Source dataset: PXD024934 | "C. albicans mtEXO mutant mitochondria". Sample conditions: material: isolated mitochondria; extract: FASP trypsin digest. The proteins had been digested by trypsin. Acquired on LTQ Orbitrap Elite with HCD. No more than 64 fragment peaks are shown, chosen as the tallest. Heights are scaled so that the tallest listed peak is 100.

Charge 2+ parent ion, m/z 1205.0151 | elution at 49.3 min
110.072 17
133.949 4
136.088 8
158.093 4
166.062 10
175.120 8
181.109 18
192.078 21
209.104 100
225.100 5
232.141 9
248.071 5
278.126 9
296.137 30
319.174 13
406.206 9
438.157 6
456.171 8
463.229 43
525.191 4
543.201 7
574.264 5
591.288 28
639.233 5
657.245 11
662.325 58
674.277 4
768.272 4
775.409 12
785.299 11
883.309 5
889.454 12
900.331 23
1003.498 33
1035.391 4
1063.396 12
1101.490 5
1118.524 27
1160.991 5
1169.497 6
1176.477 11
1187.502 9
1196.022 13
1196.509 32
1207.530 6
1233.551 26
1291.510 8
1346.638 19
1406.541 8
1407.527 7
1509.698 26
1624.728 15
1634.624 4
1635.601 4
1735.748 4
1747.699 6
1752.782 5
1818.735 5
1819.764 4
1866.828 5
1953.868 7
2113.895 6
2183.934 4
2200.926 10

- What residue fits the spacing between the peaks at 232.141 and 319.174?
  Spacing 87.033 -> serine (S), residue mass 87.032.

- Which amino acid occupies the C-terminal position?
  It is arginine (R).

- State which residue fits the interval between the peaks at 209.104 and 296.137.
  Gap 87.033: serine (S), residue mass 87.032.

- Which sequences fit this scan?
  AHSC[Carbamidomethyl]SNQDYLDDNNIAQGSSGR - 99%

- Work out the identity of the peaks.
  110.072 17 immonium H
133.949 4 none
136.088 8 none
158.093 4 y1-NH3
166.062 10 none
175.120 8 y1
181.109 18 a2
192.078 21 none
209.104 100 b2
225.100 5 int. HS
232.141 9 y2
248.071 5 int. SC[Carbamidomethyl]
278.126 9 b3-H2O
296.137 30 b3
319.174 13 y3
406.206 9 y4
438.157 6 b4-H2O
456.171 8 b4
463.229 43 y5
525.191 4 b5-H2O
543.201 7 b5
574.264 5 y6-NH3
591.288 28 y6
639.233 5 b6-H2O
657.245 11 b6
662.325 58 y7
674.277 4 none
768.272 4 b7-NH3
775.409 12 y8
785.299 11 b7
883.309 5 b8-NH3
889.454 12 y9
900.331 23 b8
1003.498 33 y10
1035.391 4 none
1063.396 12 b9
1101.490 5 y11-NH3
1118.524 27 y11
1160.991 5 y21-NH3^2
1169.497 6 y21^2
1176.477 11 b10
1187.502 9 none
1196.022 13 none
1196.509 32 p-NH3^2
1207.530 6 none
1233.551 26 y12
1291.510 8 b11
1346.638 19 y13
1406.541 8 b12
1407.527 7 none
1509.698 26 y14
1624.728 15 y15
1634.624 4 b14
1635.601 4 none
1735.748 4 y16-NH3
1747.699 6 b15
1752.782 5 y16
1818.735 5 b16
1819.764 4 none
1866.828 5 y17
1953.868 7 y18
2113.895 6 y19
2183.934 4 none
2200.926 10 y20

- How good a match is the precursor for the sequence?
  Theoretical m/z 1205.0096; mass error +4.5 ppm.

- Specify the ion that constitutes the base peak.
  Peak at m/z 209.104, assigned b2: the first 2 residues (AH), charge 1+.

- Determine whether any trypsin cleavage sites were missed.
  None present.